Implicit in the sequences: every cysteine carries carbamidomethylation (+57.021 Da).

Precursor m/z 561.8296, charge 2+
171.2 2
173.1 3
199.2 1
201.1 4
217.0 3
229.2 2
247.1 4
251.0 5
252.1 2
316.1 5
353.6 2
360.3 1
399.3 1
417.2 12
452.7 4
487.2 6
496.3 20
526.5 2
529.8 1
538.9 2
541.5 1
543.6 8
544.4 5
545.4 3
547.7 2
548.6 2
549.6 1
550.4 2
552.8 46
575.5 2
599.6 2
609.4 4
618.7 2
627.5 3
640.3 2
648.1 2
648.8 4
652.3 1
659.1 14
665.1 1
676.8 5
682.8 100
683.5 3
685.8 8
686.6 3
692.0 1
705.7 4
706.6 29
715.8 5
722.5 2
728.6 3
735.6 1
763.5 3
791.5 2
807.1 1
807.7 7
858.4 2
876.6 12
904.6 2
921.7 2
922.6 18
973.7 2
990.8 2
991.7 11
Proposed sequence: SLDTPIK[Label:13C(6)15N(2)]IDL
How sure: near certain, 99%
Backbone bonds with an ion: 7 of 9
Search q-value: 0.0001
Protein: Pyridoxamine 5'-phosphate oxidase N-terminal domain-containing protein (NWMN_2282, A0A0H3KET0)
Location: 131-140
Precursor neutral mass: 1121.645 Da
Stretches of unproven order: S1-L2, P5-I6
Interpreted peaks: 552.8 is precursor-H2O++ | 706.6 is y6+ | 496.3 is y4+ or b5-H2O+ | 922.6 is y8+ | 876.6 is b8+ | 417.2 is b4+ | 991.7 is b9+ | 807.7 is y7+ | 316.1 is b3+ | 201.1 is b2+ | 247.1 is y2+ | 763.5 is b7+ | 173.1 is a2+ | 627.5 is b6+

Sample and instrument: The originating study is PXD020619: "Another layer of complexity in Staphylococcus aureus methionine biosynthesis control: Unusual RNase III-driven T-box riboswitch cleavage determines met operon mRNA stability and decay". Material from Staphylococcus aureus subsp. aureus str. Newman was analysed. The protease used was trypsin. Fragmentation was done with CID. Low-resolution MS/MS; allow 0.5 m/z on fragment masses.